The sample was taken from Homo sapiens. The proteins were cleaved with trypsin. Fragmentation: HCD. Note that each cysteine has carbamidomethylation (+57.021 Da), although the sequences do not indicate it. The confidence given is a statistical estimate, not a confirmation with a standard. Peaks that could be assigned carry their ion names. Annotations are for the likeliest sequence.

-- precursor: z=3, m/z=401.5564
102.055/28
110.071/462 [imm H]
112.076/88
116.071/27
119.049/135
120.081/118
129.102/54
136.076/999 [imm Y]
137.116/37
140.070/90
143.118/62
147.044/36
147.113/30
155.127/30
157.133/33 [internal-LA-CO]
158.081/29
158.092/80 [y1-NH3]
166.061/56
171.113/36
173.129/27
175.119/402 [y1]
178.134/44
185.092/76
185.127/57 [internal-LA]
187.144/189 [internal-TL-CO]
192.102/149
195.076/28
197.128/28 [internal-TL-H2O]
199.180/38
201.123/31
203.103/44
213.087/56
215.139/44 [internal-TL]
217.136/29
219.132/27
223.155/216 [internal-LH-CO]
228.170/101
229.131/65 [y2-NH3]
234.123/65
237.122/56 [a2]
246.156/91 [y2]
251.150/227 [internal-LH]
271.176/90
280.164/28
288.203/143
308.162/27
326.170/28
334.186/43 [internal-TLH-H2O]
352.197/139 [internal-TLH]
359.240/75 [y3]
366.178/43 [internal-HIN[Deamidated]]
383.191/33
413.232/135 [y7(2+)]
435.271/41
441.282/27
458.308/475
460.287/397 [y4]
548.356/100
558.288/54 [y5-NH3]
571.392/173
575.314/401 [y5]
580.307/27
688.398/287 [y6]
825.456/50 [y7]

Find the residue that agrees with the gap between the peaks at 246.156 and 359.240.
The separation is 113.084, consistent with leucine or isoleucine (L/I) at residue mass 113.084.

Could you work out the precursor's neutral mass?
It is 1201.647 Da, since (m/z − 1.00728) × 3 gives that value.

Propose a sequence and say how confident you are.
#1 YTLHIN[Deamidated]TLAR | 0.99

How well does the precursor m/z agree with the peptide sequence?
A theoretical m/z of 401.5558 puts the error at +1.5 ppm.